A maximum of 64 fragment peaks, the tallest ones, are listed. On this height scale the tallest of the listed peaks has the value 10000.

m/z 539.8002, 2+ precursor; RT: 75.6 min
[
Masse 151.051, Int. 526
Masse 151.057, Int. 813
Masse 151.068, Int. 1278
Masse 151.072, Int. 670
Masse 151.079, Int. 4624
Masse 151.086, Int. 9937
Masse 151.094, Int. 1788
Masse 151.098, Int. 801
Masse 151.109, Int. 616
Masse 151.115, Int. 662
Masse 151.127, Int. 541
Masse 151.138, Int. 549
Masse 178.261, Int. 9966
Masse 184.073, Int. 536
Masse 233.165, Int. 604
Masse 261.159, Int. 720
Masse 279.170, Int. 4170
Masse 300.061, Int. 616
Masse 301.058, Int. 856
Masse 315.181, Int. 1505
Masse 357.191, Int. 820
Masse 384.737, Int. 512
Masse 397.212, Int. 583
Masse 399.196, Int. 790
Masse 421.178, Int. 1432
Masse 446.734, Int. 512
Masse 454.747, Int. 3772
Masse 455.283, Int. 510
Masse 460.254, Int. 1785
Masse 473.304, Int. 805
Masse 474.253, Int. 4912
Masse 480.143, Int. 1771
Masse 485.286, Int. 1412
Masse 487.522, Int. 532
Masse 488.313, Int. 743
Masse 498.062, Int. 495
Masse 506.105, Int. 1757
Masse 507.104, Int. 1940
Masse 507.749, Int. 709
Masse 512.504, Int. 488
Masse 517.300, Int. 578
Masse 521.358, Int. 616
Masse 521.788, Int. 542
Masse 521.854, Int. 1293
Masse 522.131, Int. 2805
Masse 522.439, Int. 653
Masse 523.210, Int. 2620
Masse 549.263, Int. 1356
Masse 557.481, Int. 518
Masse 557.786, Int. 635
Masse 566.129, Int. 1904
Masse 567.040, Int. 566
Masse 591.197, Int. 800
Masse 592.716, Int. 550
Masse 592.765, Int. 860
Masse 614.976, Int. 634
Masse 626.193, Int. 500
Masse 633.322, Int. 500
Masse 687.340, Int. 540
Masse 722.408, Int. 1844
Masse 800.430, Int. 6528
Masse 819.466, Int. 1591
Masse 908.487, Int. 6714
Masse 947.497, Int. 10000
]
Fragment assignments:
| m/z | ion |
|---|---|
| 261.159 | y2-H2O |
| 279.170 | y2 |
| 357.191 | b3 |
| 454.747 | y7++ |
| 474.253 | b8++ |
| 485.286 | b4 |
| 687.340 | b6 |
| 722.408 | y6 |
| 800.430 | b7 |
| 908.487 | y7 |
| 947.497 | b8 |
Peptide matches:
* GLWKDSLFL - high
Mods: none | Elemental formula: C53H79N11O13 | Calculated mass: 1077.5859 Da | Mass error: -0.0 ppm | Intensity explained: 37% | Protein: Protein GPR107 (GPR107, Q5VW38) | Species: Homo sapiens | Residues the ladder does not order: G1-L2, D5-S6

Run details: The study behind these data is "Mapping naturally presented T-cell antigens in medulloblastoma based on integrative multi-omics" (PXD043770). The sample was sourced from Homo sapiens. Conditions of this sample: material: brain tumor tissue; clinical group: medulloblastoma; extract: HLA class I immunoprecipitation (W6/32). No protease step here; the peptides were measured undigested. Fragmentation by CID; spectra measured on Orbitrap Fusion Lumos.